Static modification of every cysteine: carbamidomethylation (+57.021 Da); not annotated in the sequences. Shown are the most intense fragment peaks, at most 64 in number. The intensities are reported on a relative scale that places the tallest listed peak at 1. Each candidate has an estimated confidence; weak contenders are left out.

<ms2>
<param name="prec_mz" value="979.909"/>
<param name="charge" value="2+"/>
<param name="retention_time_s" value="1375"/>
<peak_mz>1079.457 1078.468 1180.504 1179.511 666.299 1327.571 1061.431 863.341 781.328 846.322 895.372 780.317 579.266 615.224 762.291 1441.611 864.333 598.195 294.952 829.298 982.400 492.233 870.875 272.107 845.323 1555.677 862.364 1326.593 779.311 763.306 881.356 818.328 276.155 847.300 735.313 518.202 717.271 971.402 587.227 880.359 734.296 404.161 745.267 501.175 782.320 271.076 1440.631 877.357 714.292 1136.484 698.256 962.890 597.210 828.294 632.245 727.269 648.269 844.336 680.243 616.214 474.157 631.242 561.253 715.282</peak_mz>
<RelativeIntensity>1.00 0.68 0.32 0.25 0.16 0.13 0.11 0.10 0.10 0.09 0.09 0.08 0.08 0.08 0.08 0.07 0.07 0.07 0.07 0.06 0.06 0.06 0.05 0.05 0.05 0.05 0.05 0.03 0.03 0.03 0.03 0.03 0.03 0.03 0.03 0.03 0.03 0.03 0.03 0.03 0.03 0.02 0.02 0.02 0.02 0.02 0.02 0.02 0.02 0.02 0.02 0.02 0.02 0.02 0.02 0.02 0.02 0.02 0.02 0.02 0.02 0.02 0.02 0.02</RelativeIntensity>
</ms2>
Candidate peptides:
1. MSANNNFTPSNN(deam)SSSEEK (0.95)
Modifications: deamidation on N12
Calculated mass: 1957.7960 Da
Explained intensity: 60%
Bonds covered: 13 of 17
From protein: Cell growth regulator with RING finger domain protein 1 (CGRRF1, Q99675)
Protein positions: 230-247
Organism: Homo sapiens
Matched peaks: 276.16 y2, 492.23 y4, 579.27 y5, 666.30 y6, 781.33 y7, 895.37 y8, 982.40 y9, 1079.46 y10, 1180.50 y11, 1327.57 y12, 1441.61 y13, 1555.68 y14, 870.88 y16 2+, 404.16 b4, 518.20 b5, 632.25 b6, 779.31 b7, 880.36 b8, 561.25 y5-H2O, 763.31 y7-H2O, 877.36 y8-H2O, 1061.43 y10-H2O, 272.11 b3-H2O, 501.18 b5-NH3, 615.22 b6-NH3, 762.29 b7-NH3, 862.36 b8-H2O, 863.34 b8-NH3, 971.40 p-NH3 2+, 881.36 b8 iso1

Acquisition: The material is from Homo sapiens. Peptides were fragmented with HCD.